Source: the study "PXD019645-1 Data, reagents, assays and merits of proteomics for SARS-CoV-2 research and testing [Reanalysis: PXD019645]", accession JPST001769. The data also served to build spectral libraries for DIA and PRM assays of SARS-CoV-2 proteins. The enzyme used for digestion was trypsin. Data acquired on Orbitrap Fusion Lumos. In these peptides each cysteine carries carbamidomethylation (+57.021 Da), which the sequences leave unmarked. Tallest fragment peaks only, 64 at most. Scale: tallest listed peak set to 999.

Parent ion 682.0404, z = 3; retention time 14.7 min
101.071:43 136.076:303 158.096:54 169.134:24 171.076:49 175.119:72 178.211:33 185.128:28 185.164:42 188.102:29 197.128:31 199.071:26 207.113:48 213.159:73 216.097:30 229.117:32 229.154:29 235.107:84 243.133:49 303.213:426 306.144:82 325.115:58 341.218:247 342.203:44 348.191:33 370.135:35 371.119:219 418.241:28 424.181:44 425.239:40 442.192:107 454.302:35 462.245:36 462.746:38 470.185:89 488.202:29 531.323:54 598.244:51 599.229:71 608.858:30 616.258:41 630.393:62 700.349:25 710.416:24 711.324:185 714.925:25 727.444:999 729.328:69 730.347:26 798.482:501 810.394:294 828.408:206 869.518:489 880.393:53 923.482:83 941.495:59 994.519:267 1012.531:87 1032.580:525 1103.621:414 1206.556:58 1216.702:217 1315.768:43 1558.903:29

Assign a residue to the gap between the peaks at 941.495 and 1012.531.
The gap comes to 71.036. The residue that fits is alanine (A), residue mass 71.037.

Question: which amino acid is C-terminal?
Arginine, R.

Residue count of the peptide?
19 amino acid residues.

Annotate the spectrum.
101.071 = a1; 136.076 = imm(Y); 169.134 = internal-PV-CO; 175.119 = y1; 185.128 = internal-LA; 185.164 = internal-LV-CO; 188.102 = a2; 197.128 = internal-PV; 199.071 = b2-NH3; 207.113 = internal-AY-CO; 213.159 = internal-LV; 216.097 = b2; 229.117 = internal-VE; 235.107 = internal-AY; 243.133 = internal-EL; 303.213 = y2; 306.144 = internal-AYA; 342.203 = internal-VEL; 348.191 = internal-LAY; 370.135 = b4-H2O; 371.119 = b4-NH3; 418.241 = y3; 425.239 = internal-PVLD; 470.185 = b5-NH3; 531.323 = y4; 598.244 = b6-H2O; 599.229 = b6-NH3; 608.858 = y11++; 616.258 = b6; 630.393 = y5; 710.416 = y6-NH3; 711.324 = b7-H2O; 714.925 = y13++; 727.444 = y6; 798.482 = y7; 810.394 = b8-H2O; 828.408 = b8; 869.518 = y8; 923.482 = b9-H2O; 941.495 = b9; 994.519 = b10-H2O; 1012.531 = b10; 1032.580 = y9; 1103.621 = y10; 1216.702 = y11; 1315.768 = y12

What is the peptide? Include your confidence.
1. QSGDVELVLAYAAPVLDKR | firm, 99%

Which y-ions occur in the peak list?
y1, y2, y3, y4, y5, y6, y7, y8, y9, y10, y11, y12 and y13.

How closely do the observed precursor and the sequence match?
Compared with the calculated m/z (682.0406), the error amounts to -0.3 ppm.

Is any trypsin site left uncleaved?
1, located after K18.